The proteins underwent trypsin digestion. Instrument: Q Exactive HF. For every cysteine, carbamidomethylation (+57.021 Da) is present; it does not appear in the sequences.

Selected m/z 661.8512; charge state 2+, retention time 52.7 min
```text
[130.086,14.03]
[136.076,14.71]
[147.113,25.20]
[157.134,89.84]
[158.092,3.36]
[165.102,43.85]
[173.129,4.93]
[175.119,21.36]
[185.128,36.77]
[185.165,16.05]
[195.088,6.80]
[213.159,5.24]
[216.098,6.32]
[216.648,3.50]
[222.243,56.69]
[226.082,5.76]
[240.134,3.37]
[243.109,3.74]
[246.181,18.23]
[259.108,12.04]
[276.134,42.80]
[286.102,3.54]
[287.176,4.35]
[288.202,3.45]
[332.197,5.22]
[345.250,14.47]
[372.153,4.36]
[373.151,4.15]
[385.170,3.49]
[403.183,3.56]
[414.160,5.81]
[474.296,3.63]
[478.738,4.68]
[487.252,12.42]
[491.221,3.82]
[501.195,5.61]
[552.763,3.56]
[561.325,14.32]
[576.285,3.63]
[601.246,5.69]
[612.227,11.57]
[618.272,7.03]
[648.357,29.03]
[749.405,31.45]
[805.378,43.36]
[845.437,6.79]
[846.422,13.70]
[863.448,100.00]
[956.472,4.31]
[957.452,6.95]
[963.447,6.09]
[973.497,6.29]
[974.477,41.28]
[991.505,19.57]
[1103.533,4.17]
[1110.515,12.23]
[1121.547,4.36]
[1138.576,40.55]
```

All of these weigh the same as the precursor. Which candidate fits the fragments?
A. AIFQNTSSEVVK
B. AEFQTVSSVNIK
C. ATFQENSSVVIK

A, sequence AIFQNTSSEVVK. Match counts for b and y ions: 12 for A, 1 for B and 1 for C.

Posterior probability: 99%
Peak labels:
| m/z | ion |
|---|---|
| 863.448 | y8 |
| 157.134 | a2 |
| 276.134 | internal-FQ |
| 974.477 | y9-NH3 |
| 1138.576 | y10 |
| 185.128 | b2 |
| 749.405 | y7 |
| 648.357 | y6 |
| 147.113 | y1 |
| 991.505 | y9 |
| 246.181 | y2 |
| 345.250 | y3 |
| 561.325 | y5 |
| 130.086 | y1-NH3 |
| 846.422 | y8-NH3 |
| 487.252 | y9-H2O²⁺ |
| 845.437 | y8-H2O |
| 216.098 | internal-NT |
| 973.497 | y9-H2O |
| 332.197 | b3 |
| 1121.547 | y10-NH3 |
| 243.109 | internal-QN |
| 474.296 | y4 |
| 403.183 | internal-SSEV |